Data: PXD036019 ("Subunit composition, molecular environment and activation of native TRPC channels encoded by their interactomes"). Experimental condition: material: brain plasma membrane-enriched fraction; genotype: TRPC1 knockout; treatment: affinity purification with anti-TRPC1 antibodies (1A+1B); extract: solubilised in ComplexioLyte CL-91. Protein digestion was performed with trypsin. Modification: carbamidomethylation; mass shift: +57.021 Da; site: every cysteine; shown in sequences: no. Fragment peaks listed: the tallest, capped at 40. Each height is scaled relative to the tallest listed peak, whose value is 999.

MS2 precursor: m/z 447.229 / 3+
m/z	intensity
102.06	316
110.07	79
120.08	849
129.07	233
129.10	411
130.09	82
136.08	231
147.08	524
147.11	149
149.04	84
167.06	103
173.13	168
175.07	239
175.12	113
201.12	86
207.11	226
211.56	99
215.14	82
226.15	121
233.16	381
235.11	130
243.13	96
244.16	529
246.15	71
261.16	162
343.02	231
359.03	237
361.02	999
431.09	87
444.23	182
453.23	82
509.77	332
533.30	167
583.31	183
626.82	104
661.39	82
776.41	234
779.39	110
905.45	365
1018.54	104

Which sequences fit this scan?
SSFLEDKSTTPK
Match confidence: 99%

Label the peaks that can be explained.
immonium F = 120.08 | y2 = 244.16 | a2 = 147.08 | y1-18 = 129.10 | internal FL-28 = 233.16 | y8 = 905.45 | y9^2 = 509.77 | immonium E = 102.06 | b2 = 175.07 | y7 = 776.41 | internal SF-28 = 207.11 | y10^2 = 583.31 | y8-18^2 = 444.23 | y5 = 533.30 | internal FL = 261.16 | y1 = 147.11 | internal SF = 235.11 | y2-18 = 226.15 | y9 = 1018.54 | y11^2 = 626.82 | internal LE = 243.13 | internal LE-28 = 215.14 | y6 = 661.39 | y8^2 = 453.23 | y1-17 = 130.09

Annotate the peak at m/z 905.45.
The identity of the m/z 905.45 peak is y8: the last 8 residues (EDKSTTPK), charge 1+.

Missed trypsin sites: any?
Cleavage was missed after K7, for a total of 1.